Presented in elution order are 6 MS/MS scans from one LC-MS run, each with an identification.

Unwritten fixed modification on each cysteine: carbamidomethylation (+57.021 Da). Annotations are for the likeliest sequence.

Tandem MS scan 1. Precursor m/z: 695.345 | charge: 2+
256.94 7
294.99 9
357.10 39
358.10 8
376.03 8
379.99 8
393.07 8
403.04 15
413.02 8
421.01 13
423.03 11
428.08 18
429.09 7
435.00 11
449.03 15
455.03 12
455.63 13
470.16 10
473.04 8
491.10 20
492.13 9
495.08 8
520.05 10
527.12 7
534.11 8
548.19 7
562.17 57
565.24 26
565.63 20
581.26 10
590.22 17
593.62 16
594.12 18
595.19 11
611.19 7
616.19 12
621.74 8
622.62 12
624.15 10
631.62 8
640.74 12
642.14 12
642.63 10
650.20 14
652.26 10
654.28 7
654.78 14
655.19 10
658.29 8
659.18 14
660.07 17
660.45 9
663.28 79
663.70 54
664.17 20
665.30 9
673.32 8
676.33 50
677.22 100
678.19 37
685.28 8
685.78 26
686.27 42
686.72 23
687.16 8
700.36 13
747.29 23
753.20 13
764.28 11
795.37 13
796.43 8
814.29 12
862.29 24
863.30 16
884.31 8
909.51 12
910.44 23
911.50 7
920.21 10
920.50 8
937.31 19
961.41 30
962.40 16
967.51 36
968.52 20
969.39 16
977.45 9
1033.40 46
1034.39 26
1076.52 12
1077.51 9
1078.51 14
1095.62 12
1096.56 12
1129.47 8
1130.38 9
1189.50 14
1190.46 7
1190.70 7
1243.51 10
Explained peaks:
* 294.99 = b2
* 357.10 = y3
* 358.10 = y3 isotope
* 423.03 = b3
* 470.16 = y4
* 548.19 = y10 2+
* 686.27 = parent-H2O 2+
* 795.37 = y7
* 796.43 = y7 isotope
* 910.44 = y8
* 911.50 = y8 isotope
* 920.21 = b8
* 967.51 = y9
* 968.52 = y9 isotope
* 1033.40 = b9
* 1034.39 = b9 isotope
* 1095.62 = y10
* 1130.38 = b10
* 1243.51 = b11
Peptide call: M[Oxidation]FQGDTSHLPLK
Reliability: 99%
Other candidates: none close
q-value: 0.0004
Residues whose order the peaks leave open: M1-F2, T6-H8

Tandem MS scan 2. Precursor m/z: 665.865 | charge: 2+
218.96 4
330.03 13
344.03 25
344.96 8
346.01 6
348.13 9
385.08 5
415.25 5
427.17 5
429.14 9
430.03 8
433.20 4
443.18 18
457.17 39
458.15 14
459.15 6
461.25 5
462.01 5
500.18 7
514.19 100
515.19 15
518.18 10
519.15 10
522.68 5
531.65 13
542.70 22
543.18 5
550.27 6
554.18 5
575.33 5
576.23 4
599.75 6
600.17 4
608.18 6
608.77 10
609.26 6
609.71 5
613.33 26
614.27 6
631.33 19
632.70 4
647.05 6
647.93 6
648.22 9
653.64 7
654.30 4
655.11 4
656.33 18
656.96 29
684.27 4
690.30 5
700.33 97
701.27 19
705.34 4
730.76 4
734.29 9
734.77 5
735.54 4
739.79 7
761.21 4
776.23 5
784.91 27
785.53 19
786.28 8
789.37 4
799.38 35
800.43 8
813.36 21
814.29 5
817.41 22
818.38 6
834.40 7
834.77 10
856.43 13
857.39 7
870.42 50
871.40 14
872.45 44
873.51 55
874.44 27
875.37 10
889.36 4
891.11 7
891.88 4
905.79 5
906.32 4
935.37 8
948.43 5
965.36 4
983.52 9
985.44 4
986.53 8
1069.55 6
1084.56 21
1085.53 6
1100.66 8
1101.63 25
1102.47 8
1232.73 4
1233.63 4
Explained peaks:
* 348.13 = b3
* 433.20 = a4
* 443.18 = b4-H2O
* 457.17 = y4
* 458.15 = y4 isotope
* 461.25 = b4
* 500.18 = b5-H2O
* 514.19 = y5
* 515.19 = y5 isotope
* 518.18 = b5
* 542.70 = y10 2+
* 613.33 = b6-H2O
* 614.27 = b6-H2O isotope
* 631.33 = b6
* 656.96 = parent-H2O 2+
* 700.33 = y6
* 701.27 = y6 isotope
* 799.38 = b7-H2O
* 800.43 = b7-H2O isotope
* 813.36 = y7
* 814.29 = y7 isotope
* 817.41 = b7
* 818.38 = b7 isotope
* 856.43 = b8-H2O
* 857.39 = b8-H2O isotope
* 870.42 = y8
* 871.40 = y8 isotope
* 983.52 = y9
* 1084.56 = y10
* 1085.53 = b10
Peptide call: FVTIGIWGPNAR
Reliability: 99%
Other candidates: none close
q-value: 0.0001
Residues whose order the peaks leave open: F1-V2, P9-N10, A11-R12

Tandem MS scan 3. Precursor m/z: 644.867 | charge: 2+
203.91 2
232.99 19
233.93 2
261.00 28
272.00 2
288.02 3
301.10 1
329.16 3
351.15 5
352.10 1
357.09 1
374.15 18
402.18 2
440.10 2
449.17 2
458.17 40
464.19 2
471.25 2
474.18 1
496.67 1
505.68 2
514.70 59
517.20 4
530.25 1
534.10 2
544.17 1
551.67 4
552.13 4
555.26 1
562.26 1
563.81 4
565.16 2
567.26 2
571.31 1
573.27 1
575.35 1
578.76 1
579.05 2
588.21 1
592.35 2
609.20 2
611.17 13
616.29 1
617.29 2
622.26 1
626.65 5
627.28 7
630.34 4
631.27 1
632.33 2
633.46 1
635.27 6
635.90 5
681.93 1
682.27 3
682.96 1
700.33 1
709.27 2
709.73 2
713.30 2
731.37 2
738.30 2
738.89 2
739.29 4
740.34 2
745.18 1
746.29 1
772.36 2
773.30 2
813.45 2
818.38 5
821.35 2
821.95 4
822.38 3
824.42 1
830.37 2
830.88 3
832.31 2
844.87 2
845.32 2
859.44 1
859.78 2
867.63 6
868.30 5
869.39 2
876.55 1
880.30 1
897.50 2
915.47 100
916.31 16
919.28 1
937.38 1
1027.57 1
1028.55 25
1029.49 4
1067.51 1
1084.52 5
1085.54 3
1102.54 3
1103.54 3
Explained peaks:
* 232.99 = a2
* 261.00 = b2
* 288.02 = y2
* 374.15 = b3
* 458.17 = y8 2+
* 514.70 = y9 2+
* 517.20 = y4
* 630.34 = y5
* 631.27 = y5 isotope
* 635.90 = parent-H2O 2+
* 731.37 = y6
* 772.36 = b7
* 818.38 = y7
* 915.47 = y8
* 916.31 = y8 isotope
* 1028.55 = y9
* 1029.49 = y9 isotope
Peptide call: FILPSTLDNLR
Reliability: 99%
Other candidates: none close
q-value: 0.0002
Residues whose order the peaks leave open: F1-I2, D8-N9, L10-R11

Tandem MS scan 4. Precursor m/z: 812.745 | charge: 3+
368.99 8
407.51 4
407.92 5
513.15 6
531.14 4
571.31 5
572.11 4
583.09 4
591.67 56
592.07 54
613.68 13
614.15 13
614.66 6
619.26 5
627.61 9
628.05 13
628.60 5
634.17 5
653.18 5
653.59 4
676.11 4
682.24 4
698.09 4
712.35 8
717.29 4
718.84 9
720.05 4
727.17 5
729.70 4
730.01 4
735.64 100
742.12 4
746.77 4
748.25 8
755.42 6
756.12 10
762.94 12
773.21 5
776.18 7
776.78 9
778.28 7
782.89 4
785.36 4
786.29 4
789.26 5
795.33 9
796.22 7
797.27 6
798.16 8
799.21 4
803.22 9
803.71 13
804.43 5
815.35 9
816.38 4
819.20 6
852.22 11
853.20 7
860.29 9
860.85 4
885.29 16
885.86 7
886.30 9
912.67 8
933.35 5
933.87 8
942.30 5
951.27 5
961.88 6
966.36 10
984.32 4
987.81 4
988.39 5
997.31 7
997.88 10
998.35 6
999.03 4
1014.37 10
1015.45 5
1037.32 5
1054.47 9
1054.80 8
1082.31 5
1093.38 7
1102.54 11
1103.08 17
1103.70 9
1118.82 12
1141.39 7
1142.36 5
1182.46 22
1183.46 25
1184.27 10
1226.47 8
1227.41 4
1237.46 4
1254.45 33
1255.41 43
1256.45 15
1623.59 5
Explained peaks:
* 513.15 = y5-H2O
* 531.14 = y5
* 591.67 = y11 2+
* 614.15 = b6
* 628.05 = b11 2+
* 717.29 = y6
* 776.78 = b14 2+
* 803.22 = b15-NH3 2+ or b15-H2O 2+
* 860.29 = b16 2+
* 885.29 = y8
* 966.36 = a9
* 1014.37 = y9
* 1015.45 = y9 isotope
* 1054.47 = y19 2+
* 1118.82 = y20 2+
* 1141.39 = b10
* 1142.36 = b10 isotope
* 1182.46 = y11
* 1237.46 = b11-NH3
* 1254.45 = b11
Peptide call: SLENAVQDHFIPAEAPWSGIVR
Reliability: 99%
Other candidates: none close
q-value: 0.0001
Residues whose order the peaks leave open: S1-L2, N4-V6, Q7-F10, P12-A13, A15-P16, S18-R22

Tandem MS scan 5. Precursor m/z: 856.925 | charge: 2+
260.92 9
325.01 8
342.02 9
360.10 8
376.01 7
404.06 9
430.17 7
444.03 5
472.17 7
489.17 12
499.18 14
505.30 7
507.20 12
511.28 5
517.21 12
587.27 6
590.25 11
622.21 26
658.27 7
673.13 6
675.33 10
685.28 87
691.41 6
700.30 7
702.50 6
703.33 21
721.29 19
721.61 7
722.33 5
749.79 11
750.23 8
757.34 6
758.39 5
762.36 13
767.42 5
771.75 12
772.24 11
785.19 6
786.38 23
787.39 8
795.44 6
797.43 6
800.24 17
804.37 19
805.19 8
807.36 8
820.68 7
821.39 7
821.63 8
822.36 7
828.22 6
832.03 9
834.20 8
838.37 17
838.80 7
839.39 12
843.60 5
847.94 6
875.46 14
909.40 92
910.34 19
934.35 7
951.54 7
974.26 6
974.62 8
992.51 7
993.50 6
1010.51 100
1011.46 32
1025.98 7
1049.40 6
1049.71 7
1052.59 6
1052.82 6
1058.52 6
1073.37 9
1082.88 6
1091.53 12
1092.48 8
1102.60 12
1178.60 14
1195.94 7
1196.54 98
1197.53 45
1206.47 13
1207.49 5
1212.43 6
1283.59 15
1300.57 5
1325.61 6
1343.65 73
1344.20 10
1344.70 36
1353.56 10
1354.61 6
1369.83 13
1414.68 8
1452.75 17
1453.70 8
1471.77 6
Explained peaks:
* 360.10 = y4
* 489.17 = a6 or y5-H2O
* 499.18 = b6-H2O
* 507.20 = y5
* 517.21 = b6
* 622.21 = y6
* 675.33 = a7
* 685.28 = b7-H2O
* 703.33 = b7
* 721.29 = y7
* 771.75 = y15 2+
* 786.38 = b8-H2O
* 787.39 = b8-H2O isotope
* 804.37 = b8
* 805.19 = b8 isotope
* 847.94 = parent-H2O 2+
* 909.40 = y9
* 910.34 = y9 isotope
* 1010.51 = y10
* 1011.46 = y10 isotope
* 1091.53 = b11
* 1092.48 = b11 isotope
* 1178.60 = y11-H2O or a12
* 1196.54 = y11
* 1197.53 = y11 isotope
* 1206.47 = b12
* 1207.49 = b12 isotope
* 1343.65 = y12
* 1353.56 = b13
* 1354.61 = b13 isotope
* 1414.68 = y13
* 1452.75 = b14
* 1471.77 = y14
Peptide call: IGAGAFWTGMVDFVGGK
Reliability: 99%
Other candidates: none close
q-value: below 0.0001
Residues whose order the peaks leave open: I1-G2, G9-M10, G15-K17

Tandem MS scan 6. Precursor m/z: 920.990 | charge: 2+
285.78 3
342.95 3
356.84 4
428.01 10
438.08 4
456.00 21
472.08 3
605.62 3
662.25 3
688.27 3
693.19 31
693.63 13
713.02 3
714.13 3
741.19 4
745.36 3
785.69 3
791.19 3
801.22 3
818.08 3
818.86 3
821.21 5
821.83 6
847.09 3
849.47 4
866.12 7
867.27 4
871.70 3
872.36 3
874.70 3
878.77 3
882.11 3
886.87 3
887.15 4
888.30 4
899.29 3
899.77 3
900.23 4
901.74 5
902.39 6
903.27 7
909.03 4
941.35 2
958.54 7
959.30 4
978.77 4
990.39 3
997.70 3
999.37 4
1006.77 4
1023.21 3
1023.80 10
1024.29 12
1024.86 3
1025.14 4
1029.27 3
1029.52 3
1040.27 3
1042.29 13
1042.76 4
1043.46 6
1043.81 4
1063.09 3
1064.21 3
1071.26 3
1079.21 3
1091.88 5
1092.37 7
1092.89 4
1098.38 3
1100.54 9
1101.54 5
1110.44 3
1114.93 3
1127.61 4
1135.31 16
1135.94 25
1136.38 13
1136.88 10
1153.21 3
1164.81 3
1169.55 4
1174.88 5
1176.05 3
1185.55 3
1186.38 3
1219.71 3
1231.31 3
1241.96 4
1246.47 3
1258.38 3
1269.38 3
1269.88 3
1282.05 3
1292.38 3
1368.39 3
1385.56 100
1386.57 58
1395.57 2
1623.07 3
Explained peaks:
* 428.01 = a5 or y4-H2O
* 438.08 = b5-H2O
* 456.00 = b5
* 688.27 = y6
* 693.19 = y13 2+
* 741.19 = b8
* 801.22 = y7
* 941.35 = b10
* 1029.52 = y9
* 1040.27 = b11
* 1100.54 = y10
* 1101.54 = y10 isotope
* 1135.31 = b12-H2O
* 1385.56 = y13
* 1386.57 = y13 isotope
* 1395.57 = b14
Peptide call: GLDAVPGMAEVLIEAVEK
Reliability: 99%
Other candidates: none close
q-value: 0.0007
Residues whose order the peaks leave open: G1-V5, P6-M8, I13-E14, A15-K18

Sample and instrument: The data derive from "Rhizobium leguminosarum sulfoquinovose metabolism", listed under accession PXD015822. Sample source (organism): Rhizobium cf. leguminosarum. The peptides result from digestion with trypsin. Instrument: LTQ Orbitrap Elite; fragmentation: CID. Fragment masses are of low resolution, good to about 0.5 m/z.